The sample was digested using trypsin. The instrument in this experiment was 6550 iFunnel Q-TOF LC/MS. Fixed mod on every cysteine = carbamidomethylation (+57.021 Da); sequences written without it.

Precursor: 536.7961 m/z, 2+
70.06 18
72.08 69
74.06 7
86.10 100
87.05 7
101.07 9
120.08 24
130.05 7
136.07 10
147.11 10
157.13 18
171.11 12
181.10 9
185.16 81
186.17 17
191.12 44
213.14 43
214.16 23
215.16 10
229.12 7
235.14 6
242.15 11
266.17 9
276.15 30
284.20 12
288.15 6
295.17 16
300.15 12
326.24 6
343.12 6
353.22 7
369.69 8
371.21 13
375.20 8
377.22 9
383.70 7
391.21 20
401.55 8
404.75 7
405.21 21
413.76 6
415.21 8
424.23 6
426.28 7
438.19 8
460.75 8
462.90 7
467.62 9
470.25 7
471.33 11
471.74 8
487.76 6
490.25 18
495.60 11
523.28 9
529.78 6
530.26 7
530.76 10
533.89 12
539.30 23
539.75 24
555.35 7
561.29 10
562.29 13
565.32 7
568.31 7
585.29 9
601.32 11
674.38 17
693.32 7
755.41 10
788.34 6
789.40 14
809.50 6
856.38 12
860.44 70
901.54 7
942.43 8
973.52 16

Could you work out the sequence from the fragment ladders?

With m/z 536.7961 and charge 2+, the precursor has a neutral mass of 1071.578 Da.

With water plus a proton (19.018) as the starting point, the y ladder from the C-terminus reads:
y1 147.11: +128.09 = K
y2 276.15: +129.04 = E
y4 490.25: +214.10 = maybe D + V; order not shown
y5 561.29: +71.04 = A
y6 674.38: +113.09 = L/I
y7 789.40: +115.02 = D
y8 860.44: +71.04 = A
y9 973.52: +113.08 = L/I
From the last y ion to the intact peptide (MH+): 99.06 = V

Combined: VLADLA<214.10>EK. These steps give only the mass of each gap. L stands for leucine or isoleucine, which have the same mass.

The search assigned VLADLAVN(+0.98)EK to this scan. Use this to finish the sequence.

Gap 214.10 -> VN(+0.98) (214.095)
Total: 1071.581 Da calculated, 1071.578 Da from the precursor.

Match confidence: almost certain
Ion assignments: 72.08 -> immonium V, 86.10 -> immonium L/I, 147.11 -> y1, 185.16 -> a2, 276.15 -> y2, 284.20 -> b3, 300.15 -> internal-LAD, 490.25 -> y4, 561.29 -> y5, 674.38 -> y6, 789.40 -> y7, 860.44 -> y8, 973.52 -> y9